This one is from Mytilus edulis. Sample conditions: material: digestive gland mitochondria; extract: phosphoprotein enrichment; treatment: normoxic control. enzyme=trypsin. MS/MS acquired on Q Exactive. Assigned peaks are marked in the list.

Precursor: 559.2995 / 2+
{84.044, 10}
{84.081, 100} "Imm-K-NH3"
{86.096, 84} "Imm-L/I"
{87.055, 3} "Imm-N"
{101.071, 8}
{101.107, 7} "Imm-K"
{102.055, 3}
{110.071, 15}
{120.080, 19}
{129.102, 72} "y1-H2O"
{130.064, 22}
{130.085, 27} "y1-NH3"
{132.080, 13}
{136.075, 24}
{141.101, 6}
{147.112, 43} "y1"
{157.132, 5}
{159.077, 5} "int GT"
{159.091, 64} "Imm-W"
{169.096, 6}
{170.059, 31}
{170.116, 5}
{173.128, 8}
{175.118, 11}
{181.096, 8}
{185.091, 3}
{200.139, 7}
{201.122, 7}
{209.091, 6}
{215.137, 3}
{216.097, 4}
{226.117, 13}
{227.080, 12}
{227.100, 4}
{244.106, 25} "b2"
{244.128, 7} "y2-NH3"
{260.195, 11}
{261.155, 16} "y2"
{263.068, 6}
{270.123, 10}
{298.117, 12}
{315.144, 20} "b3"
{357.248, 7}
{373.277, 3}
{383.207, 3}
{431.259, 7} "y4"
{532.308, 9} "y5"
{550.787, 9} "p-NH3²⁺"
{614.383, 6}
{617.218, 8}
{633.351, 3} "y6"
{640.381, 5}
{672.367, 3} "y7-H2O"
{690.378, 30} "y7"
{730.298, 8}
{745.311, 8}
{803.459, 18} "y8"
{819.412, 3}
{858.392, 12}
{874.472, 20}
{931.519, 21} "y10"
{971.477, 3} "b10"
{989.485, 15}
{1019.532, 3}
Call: WGALGTTGLNK, probability 90%
Modifications: none; Chemical formula: C50H80N14O15; Monoisotopic mass: 1116.5928 Da; Bond coverage: 9 of 10; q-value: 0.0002; Protein: AQP4 (MEDL_45480, A0A8S3TND3); Position in protein: 120-130; Species: Mytilus edulis; Observed mass: 1116.584 Da; Order taken from the database: G8-L9